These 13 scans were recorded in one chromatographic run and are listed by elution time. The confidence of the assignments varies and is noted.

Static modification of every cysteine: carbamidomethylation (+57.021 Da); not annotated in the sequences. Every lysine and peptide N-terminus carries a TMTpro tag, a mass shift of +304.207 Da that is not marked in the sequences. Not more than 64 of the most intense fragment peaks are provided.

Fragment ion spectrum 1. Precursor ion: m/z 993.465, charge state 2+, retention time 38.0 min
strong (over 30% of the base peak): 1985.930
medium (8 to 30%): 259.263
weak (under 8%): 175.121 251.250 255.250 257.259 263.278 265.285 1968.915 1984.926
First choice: QLENGGSSSSESQTDR
ID confidence: possible, 60%
Other contenders: something unlisted (possible, 40%)
Identified fragments: 1985.93 = parent | 175.12 = y1

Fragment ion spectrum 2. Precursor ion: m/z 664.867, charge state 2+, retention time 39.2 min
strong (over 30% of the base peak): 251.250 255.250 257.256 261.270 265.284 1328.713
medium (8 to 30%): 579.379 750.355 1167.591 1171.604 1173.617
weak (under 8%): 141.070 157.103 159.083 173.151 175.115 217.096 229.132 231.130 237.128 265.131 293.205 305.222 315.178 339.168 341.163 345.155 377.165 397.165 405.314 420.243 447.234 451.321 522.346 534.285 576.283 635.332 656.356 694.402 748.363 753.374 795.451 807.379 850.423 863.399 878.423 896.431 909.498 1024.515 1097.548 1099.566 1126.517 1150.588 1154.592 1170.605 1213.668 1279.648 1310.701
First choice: DNTDGAK
ID confidence: probable, 90%
Other contenders: -
Calculated monoisotopic mass: 1327.7229 Da; Share of listed intensity explained: 8%; Bond coverage: 6 of 6; Residues the ladder does not order: none
Identified fragments: 750.36 = b4 | 579.38 = y3 | 909.50 = y6 | 878.42 = b6 | 420.24 = b1 | 807.38 = b5 | 694.40 = y4 | 795.45 = y5 | 534.29 = b2 | 635.33 = b3 | 850.42 = a6 | 656.36 = parent-NH3++ | 451.32 = y1

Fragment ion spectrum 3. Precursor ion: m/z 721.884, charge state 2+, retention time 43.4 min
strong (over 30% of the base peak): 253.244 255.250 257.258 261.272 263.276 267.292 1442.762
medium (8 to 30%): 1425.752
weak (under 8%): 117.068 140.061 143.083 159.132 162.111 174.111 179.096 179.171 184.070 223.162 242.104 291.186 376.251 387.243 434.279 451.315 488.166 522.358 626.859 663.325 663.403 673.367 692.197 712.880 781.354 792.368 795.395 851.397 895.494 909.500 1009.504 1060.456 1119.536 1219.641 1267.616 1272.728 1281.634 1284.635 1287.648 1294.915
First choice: ENDEEAK
ID confidence: probable, 90%
Other contenders: -
Calculated monoisotopic mass: 1441.7546 Da; Share of listed intensity explained: 23%; Bond coverage: 5 of 6; Residues the ladder does not order: N2-D3
Identified fragments: 1442.76 = parent | 792.37 = b4 | 451.32 = y1 | 522.36 = y2 | 1009.50 = y6 | 663.33 = b3 | 712.88 = parent-H2O++

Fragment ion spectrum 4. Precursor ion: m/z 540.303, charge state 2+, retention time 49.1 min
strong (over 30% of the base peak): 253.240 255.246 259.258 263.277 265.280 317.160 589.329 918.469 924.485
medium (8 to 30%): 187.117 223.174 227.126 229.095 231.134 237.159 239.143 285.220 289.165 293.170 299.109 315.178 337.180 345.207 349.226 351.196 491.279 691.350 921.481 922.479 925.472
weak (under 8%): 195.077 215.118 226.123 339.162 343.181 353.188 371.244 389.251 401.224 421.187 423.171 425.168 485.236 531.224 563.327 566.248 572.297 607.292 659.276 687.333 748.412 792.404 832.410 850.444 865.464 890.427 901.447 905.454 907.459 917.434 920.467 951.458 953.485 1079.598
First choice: ADAETLR
ID confidence: likely, 75%
Other contenders: something unlisted (unlikely, 25%)
Identified fragments: 589.33 = y5 | 691.35 = b4 | 491.28 = b2 | 371.24 = y3-H2O | 1079.60 = parent | 792.40 = b5 | 389.25 = y3 | 572.30 = y5-NH3 | 687.33 = y6-NH3

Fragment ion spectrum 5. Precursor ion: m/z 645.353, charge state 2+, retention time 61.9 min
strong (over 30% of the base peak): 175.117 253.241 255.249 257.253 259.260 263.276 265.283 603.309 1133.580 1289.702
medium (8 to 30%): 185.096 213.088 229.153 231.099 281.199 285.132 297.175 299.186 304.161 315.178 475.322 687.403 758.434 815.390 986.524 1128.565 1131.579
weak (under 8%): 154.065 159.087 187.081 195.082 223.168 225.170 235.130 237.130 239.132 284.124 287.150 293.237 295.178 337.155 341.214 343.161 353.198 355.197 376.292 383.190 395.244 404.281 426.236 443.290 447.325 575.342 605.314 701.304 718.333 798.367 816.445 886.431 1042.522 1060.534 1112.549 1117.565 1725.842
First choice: VAPDAVEER
ID confidence: probable, 90%
Other contenders: -
Calculated monoisotopic mass: 1288.6948 Da; Share of listed intensity explained: 23%; Bond coverage: 7 of 8; Residues the ladder does not order: V6-E7
Identified fragments: 1289.70 = parent | 603.31 = y5 | 175.12 = y1 | 687.40 = b4 | 475.32 = b2 | 304.16 = y2 | 815.39 = y7 | 758.43 = b5 | 376.29 = a1 | 404.28 = b1 | 886.43 = y8 | 798.37 = y7-NH3 | 701.30 = y6-NH3 | 718.33 = y6 | 447.33 = a2

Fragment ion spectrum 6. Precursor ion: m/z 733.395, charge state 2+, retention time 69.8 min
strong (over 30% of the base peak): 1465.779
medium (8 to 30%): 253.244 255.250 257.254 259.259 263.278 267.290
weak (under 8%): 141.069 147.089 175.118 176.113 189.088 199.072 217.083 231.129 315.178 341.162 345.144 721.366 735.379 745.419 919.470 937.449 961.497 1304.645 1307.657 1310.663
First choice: AESESEQLIR
ID confidence: probable, 90%
Other contenders: -
Calculated monoisotopic mass: 1464.7745 Da; Share of listed intensity explained: 44%; Bond coverage: 4 of 9; Residues the ladder does not order: A1-E2, S3-E4, S5-E6, Q7-I9
Identified fragments: 1465.78 = parent | 175.12 = y1 | 745.42 = y6 | 961.50 = y8 | 937.45 = b6 | 721.37 = b4

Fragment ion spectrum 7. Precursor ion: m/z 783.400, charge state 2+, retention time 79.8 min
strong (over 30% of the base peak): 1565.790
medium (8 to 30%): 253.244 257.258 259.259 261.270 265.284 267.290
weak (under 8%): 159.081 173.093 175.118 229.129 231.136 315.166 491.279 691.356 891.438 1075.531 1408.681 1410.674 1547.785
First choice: ADAEAECNILR
ID confidence: probable, 90%
Other contenders: -
Calculated monoisotopic mass: 1564.7840 Da; Share of listed intensity explained: 56%; Bond coverage: 4 of 10; Residues the ladder does not order: A1-D2, A3-E4, A5-E6, C7-L10
Identified fragments: 1565.79 = parent | 175.12 = y1 | 1075.53 = y9 | 491.28 = b2 | 691.36 = b4 | 891.44 = b6

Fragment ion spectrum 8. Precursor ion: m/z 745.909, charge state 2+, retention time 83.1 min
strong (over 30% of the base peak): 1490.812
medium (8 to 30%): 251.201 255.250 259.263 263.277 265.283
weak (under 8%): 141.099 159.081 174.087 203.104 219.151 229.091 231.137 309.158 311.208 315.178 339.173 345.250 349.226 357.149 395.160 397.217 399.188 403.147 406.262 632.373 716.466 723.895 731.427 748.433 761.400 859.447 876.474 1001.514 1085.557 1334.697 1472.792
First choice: TPEELQNSLR
ID confidence: probable, 90%
Other contenders: -
Calculated monoisotopic mass: 1489.8061 Da; Share of listed intensity explained: 42%; Bond coverage: 3 of 9; Residues the ladder does not order: P2-E3, L5-R10
Identified fragments: 1490.81 = parent | 1085.56 = y9 | 406.26 = b1 | 859.45 = y7 | 761.40 = b4

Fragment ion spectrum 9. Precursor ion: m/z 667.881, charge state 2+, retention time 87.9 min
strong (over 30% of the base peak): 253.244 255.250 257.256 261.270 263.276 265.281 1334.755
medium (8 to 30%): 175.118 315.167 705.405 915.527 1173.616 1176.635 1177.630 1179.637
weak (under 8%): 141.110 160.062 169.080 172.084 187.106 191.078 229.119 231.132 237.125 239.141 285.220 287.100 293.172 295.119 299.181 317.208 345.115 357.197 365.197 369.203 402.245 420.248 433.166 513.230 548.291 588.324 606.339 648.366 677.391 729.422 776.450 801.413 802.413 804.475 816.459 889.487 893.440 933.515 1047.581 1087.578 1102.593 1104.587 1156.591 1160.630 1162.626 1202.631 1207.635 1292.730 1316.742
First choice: DVSVVEGGLR
ID confidence: probable, 90%
Other contenders: -
Calculated monoisotopic mass: 1333.7526 Da; Share of listed intensity explained: 28%; Bond coverage: 7 of 9; Residues the ladder does not order: G7-L9
Identified fragments: 1334.76 = parent | 915.53 = y9 | 175.12 = y1 | 705.41 = b4 | 606.34 = b3 | 402.25 = y4 | 804.48 = b5 | 816.46 = y8 | 1160.63 = b9 | 729.42 = y7 | 933.52 = b6 | 588.32 = b3-H2O

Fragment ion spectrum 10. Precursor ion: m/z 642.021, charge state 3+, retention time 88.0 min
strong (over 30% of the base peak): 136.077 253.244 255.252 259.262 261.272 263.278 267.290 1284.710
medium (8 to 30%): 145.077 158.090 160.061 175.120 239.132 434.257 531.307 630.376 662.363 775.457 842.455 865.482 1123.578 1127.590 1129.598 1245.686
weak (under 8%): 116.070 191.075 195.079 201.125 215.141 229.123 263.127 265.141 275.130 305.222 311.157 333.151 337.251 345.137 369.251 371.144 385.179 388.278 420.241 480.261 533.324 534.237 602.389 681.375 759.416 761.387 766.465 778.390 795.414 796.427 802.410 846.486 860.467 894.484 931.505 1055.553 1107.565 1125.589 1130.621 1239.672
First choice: EPVETAVVNDDK
ID confidence: probable, 90%
Other contenders: -
Calculated monoisotopic mass: 1923.0446 Da; Share of listed intensity explained: 10%; Bond coverage: 9 of 11; Residues the ladder does not order: D10-K12
Identified fragments: 434.26 = b1 | 630.38 = b3 | 842.46 = b5-H2O | 531.31 = b2 | 860.47 = b5 | 795.41 = y4 | 759.42 = b4 | 681.38 = y3 | 931.51 = b6 | 602.39 = a3 | 778.39 = y4-NH3 | 894.48 = y5

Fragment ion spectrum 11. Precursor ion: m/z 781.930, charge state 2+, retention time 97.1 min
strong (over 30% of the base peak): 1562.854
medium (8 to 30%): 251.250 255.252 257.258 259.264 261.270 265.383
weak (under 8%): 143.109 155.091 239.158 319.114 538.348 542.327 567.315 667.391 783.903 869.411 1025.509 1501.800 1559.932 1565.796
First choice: DFTDIESK
ID confidence: probable, 90%
Other contenders: -
Calculated monoisotopic mass: 1561.8485 Da; Share of listed intensity explained: 39%; Bond coverage: 3 of 7; Residues the ladder does not order: D1-F2, T3-I5, S7-K8
Identified fragments: 1562.85 = parent | 538.35 = y2 | 1025.51 = b6 | 667.39 = y3 | 567.32 = b2

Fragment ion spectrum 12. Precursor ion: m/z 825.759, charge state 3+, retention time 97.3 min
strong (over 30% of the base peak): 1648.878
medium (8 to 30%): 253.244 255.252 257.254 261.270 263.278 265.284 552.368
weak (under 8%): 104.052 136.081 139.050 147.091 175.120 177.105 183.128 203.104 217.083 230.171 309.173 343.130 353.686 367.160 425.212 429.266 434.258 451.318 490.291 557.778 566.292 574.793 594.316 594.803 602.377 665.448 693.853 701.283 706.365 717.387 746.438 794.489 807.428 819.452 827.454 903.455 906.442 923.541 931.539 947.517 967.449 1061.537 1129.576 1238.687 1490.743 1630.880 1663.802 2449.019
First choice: NATDLQNSGMSEEELTK
ID confidence: probable, 90%
Other contenders: -
Calculated monoisotopic mass: 2474.2456 Da; Share of listed intensity explained: 12%; Bond coverage: 10 of 16; Residues the ladder does not order: N1-A2, T3-D4, S8-E12
Identified fragments: 552.37 = y2 | 706.37 = b4 | 665.45 = y3 | 451.32 = y1 | 947.52 = b6 | 819.45 = b5 | 923.54 = y5 | 794.49 = y4 | 104.05 = Imm-M | 1061.54 = b7 | 490.29 = b2

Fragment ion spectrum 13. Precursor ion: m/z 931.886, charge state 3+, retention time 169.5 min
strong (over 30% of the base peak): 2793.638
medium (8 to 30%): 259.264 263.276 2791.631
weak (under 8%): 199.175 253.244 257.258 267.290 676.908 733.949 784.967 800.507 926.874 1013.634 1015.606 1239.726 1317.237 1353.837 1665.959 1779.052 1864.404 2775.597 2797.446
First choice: KFEPEILEAISQNSVVIIR
ID confidence: probable, 90%
Other contenders: -
Calculated monoisotopic mass: 2792.6297 Da; Share of listed intensity explained: 63%; Bond coverage: 6 of 18; Residues the ladder does not order: K1-E3, P4-E5, L7-A9, S11-Q12, N13-R19
Identified fragments: 2793.64 = parent | 1665.96 = b9 | 1239.73 = b5 | 676.91 = b6++ | 1779.05 = b10 | 1015.61 = y9 | 800.51 = y7 | 1013.63 = b3

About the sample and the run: The specimen is from Cricetulus griseus. The sample: run type: fraction series; strain: CHO-K1 GS; material: cells; extract: tryptic peptides, high pH reversed-phase fraction; fraction: fraction 1. Proteins were digested with trypsin. The data come from timsTOF Pro.